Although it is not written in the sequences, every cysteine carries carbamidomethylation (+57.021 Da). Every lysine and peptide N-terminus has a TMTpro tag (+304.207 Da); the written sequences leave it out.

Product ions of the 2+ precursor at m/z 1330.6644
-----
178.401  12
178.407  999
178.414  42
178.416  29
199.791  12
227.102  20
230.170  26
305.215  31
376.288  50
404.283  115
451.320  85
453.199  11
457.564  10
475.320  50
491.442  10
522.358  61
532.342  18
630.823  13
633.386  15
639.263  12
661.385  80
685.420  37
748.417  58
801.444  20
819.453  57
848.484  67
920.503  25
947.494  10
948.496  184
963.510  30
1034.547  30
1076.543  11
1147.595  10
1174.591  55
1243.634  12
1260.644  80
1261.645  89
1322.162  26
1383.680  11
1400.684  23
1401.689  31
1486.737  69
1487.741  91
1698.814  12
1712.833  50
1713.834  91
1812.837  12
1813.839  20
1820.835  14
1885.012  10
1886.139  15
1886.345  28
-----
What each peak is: internal EP = 227.102 | tag ion = 305.215 | a1 = 376.288 | b1 = 404.283 | y1 = 451.320 | internal EPEP = 453.199 | b2 = 475.320 | y2 = 522.358 | b3 = 532.342 | a4 = 633.386 | internal PEPEAD = 639.263 | b4 = 661.385 | y3 = 685.420 | b5 = 748.417 | b6-H2O = 801.444 | b6 = 819.453 | y4 = 848.484 | a7 = 920.503 | b7 = 948.496 | y5 = 963.510 | y6 = 1034.547 | b9 = 1174.591 | y8 = 1260.644 | y8 iso1 = 1261.645 | prec-NH3++ = 1322.162 | b11 = 1400.684 | b11 iso1 = 1401.689 | y10 = 1486.737 | y10 iso1 = 1487.741 | y12 = 1712.833 | y12 iso1 = 1713.834 | b15 = 1812.837 | b15 iso1 = 1813.839
Candidates:
* VAGESAEPEPEPEADYYAK [very high, 99%]
Mods: only the fixed ones
Theoretical neutral mass: 2659.3150 Da
Error: -0.3 ppm
Source protein: Transforming growth factor beta-1 proprotein (TGFB1, P01137)
Taxon: Homo sapiens
Neutral mass: 2659.314 Da
Order not shown by the fragments: P8-E9, P10-E11, P12-E13

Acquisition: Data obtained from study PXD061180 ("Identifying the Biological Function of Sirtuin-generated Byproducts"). The sample was sourced from Homo sapiens. The sample: strain: HCT116; material: cell lysate; extract: soluble fraction after 48-58 °C heat gradient; multiplexed treatments: water control, O-acetyl-ADP-ribose, ADP-ribose, nicotinamide, NAD, AMP (1 mM each). Cleaved with trypsin. Recorded with HCD fragmentation (instrument: Orbitrap Fusion Lumos).